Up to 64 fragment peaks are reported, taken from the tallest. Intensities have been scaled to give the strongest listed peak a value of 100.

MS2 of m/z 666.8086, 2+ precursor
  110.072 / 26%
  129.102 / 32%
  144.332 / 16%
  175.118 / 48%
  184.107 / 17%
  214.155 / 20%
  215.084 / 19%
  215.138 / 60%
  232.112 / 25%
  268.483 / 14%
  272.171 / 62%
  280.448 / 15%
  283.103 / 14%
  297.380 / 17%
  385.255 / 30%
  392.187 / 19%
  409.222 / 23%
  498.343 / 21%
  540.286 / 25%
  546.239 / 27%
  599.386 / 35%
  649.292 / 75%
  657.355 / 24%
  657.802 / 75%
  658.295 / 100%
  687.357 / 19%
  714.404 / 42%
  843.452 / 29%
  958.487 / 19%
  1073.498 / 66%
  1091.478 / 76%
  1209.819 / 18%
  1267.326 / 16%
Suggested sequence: QMDDEDTLLPR
Confidence: 99%
Mods: none
Formula: C54H89N15O22S
Calculated monoisotopic mass: 1331.6027 Da
Precursor mass error: -0.1 ppm
Cleavages seen: 9 of 10
Peak identities: 658.295 -> parent-NH3²⁺, 657.802 -> parent-H2O²⁺, 1073.498 -> y9, 272.171 -> y2, 215.138 -> int TL, 175.118 -> y1, 714.404 -> y6, 599.386 -> y5, 385.255 -> y3, 843.452 -> y7, 232.112 -> a2, 498.343 -> y4, 958.487 -> y8

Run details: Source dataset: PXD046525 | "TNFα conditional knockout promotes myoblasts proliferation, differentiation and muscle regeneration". The material is from Mus musculus. Sample conditions: material: primary myoblasts; genotype: floxed control (Tnf flox); time: 2 days differentiation; extract: nuclear protein fraction. Digestion protease: trypsin. Instrument: Orbitrap Exploris 480, HCD.